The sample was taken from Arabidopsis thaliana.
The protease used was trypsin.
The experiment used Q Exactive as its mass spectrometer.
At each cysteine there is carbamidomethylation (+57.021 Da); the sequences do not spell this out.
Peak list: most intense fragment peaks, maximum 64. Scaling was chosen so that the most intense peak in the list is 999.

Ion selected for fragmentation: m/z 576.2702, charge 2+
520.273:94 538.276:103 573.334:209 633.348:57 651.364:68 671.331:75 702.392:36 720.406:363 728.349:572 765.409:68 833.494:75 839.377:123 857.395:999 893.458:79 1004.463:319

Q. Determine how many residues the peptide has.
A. Peptide length = 8 residues.

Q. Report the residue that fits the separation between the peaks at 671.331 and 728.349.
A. gap=57.018; residue=glycine (G); residue mass=57.021

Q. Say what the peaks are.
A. 857.395 y6; 728.349 y5; 1004.463 y7; 839.377 y6-H2O; 671.331 y4

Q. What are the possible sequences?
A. FFEGWYFR [0.99]

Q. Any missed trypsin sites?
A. There are none.

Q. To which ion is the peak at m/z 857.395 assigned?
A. The signal at m/z 857.395 is annotated y6: the last 6 residues (EGWYFR), charge 1+.